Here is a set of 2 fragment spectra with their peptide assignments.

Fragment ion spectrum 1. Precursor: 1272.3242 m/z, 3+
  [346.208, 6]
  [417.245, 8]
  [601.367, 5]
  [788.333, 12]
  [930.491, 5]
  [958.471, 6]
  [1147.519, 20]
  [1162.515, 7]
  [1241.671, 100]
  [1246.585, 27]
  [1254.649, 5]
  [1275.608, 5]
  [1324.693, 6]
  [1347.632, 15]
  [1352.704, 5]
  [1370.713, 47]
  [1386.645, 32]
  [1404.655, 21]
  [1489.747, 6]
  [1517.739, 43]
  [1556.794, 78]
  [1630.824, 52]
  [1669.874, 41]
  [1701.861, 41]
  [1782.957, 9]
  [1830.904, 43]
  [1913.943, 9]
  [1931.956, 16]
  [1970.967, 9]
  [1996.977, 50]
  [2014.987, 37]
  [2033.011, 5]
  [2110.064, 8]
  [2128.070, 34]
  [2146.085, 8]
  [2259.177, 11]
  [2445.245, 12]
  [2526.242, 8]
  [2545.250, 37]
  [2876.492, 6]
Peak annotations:
346.208: y3
417.245: y4
601.367: y6
788.333: b7
930.491: y9
1147.519: b10
1241.671: y12
1246.585: b11
1347.632: b12
1352.704: y13-H2O
1370.713: y13
1404.655: b13
1489.747: a14
1517.739: b14
1556.794: y14
1630.824: b15
1669.874: y15
1701.861: b16
1782.957: y16
1830.904: b17
1913.943: b18-H2O
1931.956: b18
2014.987: b19-H2O
2033.011: b19
2128.070: b20-H2O
2146.085: b20
2259.177: b21
2445.245: b22
Assignment: RPASNM(ox)DPYVVTGLLAETTILWEPTLEAEALAAQK
Conf.: 99%
Calculated mass: 3813.9499 Da

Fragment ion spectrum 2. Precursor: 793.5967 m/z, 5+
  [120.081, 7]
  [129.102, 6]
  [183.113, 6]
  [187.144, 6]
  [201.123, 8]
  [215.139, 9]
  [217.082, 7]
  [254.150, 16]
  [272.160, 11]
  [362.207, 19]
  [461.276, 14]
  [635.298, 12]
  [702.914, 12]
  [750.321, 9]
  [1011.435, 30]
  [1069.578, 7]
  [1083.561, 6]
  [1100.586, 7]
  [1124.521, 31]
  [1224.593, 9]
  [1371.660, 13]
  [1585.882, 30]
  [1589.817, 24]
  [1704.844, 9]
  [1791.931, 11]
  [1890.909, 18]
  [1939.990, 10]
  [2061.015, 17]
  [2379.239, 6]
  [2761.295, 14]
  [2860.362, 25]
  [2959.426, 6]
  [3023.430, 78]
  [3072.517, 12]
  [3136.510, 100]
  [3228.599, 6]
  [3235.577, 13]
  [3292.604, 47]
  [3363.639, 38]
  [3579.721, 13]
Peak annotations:
120.081: imm F
183.113: b2-H2O
201.123: b2
217.082: int. SE
254.150: b3-H2O
272.160: b3
1069.578: y9
1589.817: y14
1704.844: y15
1890.909: y17
2061.015: y19
2761.295: y25
2860.362: y26
2959.426: y27-CH4SO
3023.430: y27
3072.517: y28-CH4SO
3136.510: y28
3228.599: y30-CH4SO
3235.577: y29
3292.604: y30
3363.639: y31
3579.721: y33
Assignment: ISALSEAGVIYVM(ox)THDSIGLGEDGPTHQPIEHLASFR
Conf.: 90%
Calculated mass: 3962.9473 Da

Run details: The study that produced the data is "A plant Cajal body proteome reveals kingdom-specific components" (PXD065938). Species of origin: Nicotiana benthamiana. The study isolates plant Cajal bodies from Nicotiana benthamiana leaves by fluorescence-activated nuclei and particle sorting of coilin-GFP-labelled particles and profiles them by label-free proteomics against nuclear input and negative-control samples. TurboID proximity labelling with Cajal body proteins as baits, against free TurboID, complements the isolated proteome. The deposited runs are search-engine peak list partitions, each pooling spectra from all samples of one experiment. Sample details: material: leaf nuclear fractions and isolated Cajal bodies; extract: fluorescence-activated sorted nuclei and particles, crosslink reversed; method: label-free, Orbitrap Exploris 480, top20 HCD; pooled peak list. Digestion protease: trypsin. The peak lists were processed by MaxQuant, which moves fragments of known charge to their 1+ m/z.